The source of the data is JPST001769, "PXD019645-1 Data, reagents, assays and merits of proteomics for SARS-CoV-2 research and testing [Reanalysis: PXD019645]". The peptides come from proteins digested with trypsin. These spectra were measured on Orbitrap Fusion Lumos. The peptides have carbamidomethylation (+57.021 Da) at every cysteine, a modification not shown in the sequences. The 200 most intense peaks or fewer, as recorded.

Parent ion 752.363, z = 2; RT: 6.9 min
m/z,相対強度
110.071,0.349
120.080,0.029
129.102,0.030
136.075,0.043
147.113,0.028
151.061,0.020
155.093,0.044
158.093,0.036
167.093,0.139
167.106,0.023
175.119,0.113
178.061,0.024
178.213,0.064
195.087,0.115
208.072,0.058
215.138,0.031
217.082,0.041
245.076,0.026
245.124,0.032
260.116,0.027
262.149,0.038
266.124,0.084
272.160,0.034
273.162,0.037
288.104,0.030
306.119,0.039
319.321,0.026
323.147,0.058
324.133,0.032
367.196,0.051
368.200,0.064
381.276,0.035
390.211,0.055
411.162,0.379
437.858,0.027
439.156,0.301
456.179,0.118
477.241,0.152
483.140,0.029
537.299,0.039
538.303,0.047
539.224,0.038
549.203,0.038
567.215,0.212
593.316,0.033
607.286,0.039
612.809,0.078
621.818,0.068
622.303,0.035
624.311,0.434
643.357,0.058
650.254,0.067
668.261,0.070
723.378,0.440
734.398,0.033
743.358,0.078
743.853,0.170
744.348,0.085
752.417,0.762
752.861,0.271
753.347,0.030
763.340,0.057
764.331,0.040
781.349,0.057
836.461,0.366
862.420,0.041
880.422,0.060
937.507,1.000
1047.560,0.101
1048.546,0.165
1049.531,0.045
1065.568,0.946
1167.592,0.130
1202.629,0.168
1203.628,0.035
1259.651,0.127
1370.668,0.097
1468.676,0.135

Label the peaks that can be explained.
y1 +R (175.119) | y2 +S (262.149) | y3 +Q (390.211) | y4 +S (477.241) | y5 +F (624.311) | y6 +V (723.378) | y7 +L (836.461) | y8 +T (937.507) | y9 +Q (1065.568) | y10 +H (1202.629) | y11 +G (1259.651) | b2 +DE (245.076) | b4 +GH (439.156) | b5 +Q (567.215) | b6 +T (668.261) | b7 +L (781.349) | b8 +V (880.422) | y1-NH3 (158.093) | y2-NH3 (245.124) | y5-NH3 (607.286) | y9-H2O (1047.560) | y9-NH3 (1048.546) | y11-NH3²⁺ (621.818) | y12-H2O (1370.668) | b5-H2O (549.203) | b6-H2O (650.254) | b7-H2O (763.340) | a2 (217.082) | a4 (411.162) | a5 (539.224) | a7 (753.347) | p-H2O²⁺ (743.358) | p-NH3²⁺ (743.853) | int GH-CO (167.093) | int GH (195.087) | int TL (215.138) | int HQ (266.124) | int GHQ (323.147) | immonium H (110.071) | immonium F (120.080) | p-NH3²⁺ M+1 (744.348) | y10 M+1 (1203.628)

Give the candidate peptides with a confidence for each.
DEGHQTLVFSQSR (0.99)